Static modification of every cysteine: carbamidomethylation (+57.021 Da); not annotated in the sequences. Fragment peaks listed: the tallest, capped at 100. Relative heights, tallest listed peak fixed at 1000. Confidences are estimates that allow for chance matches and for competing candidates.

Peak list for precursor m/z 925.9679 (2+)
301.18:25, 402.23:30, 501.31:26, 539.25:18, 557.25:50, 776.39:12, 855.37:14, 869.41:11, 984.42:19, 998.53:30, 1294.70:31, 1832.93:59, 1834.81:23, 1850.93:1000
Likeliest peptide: LGEEQPNTDGPVIVTPGK
ID confidence: good
Modified residues: none
Precursor error: -11.3 ppm
Bond coverage: 6 of 17
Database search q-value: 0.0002
Precursor neutral mass: 1849.921 Da
Order not shown by the fragments: L1-E3, E4-Q5, P6-T8, G10-V14, P16-K18
Ions assigned: y3 at 301.18; y4 at 402.23; y13 at 1294.70; y15^2 at 776.39; b5 at 557.25; b8 at 869.41; b9 at 984.42; b5-H2O at 539.25

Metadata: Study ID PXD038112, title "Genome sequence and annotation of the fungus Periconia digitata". Sample from Periconia digitata. Recorded for this sample: strain: Y3 (CNCM I-4278); material: mycelium. The enzyme used for digestion was trypsin. The instrument in this experiment was timsTOF Pro.